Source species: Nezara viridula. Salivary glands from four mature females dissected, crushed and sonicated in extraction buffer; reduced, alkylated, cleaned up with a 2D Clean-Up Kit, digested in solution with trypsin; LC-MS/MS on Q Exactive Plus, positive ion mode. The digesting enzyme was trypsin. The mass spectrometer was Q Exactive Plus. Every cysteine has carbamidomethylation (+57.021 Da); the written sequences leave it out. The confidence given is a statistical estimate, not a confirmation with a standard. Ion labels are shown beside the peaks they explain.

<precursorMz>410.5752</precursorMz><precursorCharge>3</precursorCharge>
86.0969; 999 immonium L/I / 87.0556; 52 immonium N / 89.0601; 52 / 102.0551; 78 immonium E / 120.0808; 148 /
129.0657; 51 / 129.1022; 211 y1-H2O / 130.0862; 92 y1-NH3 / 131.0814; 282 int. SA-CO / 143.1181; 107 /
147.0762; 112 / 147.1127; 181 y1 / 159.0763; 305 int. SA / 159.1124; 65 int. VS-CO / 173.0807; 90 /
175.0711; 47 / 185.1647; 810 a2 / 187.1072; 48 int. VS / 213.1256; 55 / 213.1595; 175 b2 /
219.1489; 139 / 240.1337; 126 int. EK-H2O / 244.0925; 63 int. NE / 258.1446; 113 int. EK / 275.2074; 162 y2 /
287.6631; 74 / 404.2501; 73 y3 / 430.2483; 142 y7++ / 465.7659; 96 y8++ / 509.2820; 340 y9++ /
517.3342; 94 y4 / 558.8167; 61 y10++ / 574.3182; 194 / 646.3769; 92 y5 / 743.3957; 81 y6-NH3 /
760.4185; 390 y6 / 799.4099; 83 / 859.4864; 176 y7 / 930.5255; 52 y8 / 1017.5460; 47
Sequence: LVSAVNEIEKK
Est. probability: 0.99
PTMs: none; Calculated monoisotopic mass: 1228.7027 Da; Mass error: +0.9 ppm; Bond coverage: 10 of 10; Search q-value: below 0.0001; Protein match: arginine kinase (NEZAVI_LOCUS9930, A0A9P0HFA5); Protein positions: 246-256